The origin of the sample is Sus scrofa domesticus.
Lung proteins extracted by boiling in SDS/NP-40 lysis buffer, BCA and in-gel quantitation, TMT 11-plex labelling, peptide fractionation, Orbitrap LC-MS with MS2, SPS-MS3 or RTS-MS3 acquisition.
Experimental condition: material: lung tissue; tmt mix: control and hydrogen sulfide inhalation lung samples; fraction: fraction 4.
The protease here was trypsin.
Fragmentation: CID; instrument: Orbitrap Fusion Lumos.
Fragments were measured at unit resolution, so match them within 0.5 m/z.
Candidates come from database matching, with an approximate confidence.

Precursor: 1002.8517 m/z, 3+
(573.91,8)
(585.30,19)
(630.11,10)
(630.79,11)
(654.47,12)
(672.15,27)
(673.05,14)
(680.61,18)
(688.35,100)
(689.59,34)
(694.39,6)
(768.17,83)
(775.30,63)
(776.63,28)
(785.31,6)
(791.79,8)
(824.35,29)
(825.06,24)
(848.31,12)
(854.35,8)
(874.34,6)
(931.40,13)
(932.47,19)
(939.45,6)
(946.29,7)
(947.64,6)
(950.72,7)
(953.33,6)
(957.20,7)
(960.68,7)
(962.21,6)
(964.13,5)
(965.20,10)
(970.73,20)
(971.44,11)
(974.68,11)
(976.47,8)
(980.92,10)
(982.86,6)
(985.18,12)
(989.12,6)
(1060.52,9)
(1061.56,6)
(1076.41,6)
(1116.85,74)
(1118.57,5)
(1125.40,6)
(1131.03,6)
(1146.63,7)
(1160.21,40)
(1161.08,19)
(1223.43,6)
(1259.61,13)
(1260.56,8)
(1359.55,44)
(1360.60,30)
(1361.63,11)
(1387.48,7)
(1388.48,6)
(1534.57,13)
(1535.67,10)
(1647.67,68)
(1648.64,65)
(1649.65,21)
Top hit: (+229.16)-APGNVDAYEIQFIPTTEGVSPPFTAR
Probability: 90%
Alternatives: n/a
Modified residues: a TMT 6/10/11-plex tag on the N-terminus | Elemental formula: C134[13C]4H209N32[15N]O42 | Intensity explained: 55% | Observed mass: 3005.533 Da
Peak annotations:
688.35,y6
775.30,y7 +S
931.40,y9 +GV
1060.52,y10 +E
1359.55,y13 +PTT
680.61,y13^2+
854.35,b7
1146.63,b9 +YE
573.91,b9^2+
1259.61,b10 +I
1387.48,b11 +Q
1534.57,b12 +F
1647.67,b13 +I
824.35,b13^2+
1116.85,b19^2+
1160.21,b20^2+ +S
965.20,b16-H2O^2+
1118.57,a9
1061.56,y10 isotope
1260.56,b10 isotope
1360.60,y13 isotope
1388.48,b11 isotope
1535.67,b12 isotope
1648.64,b13 isotope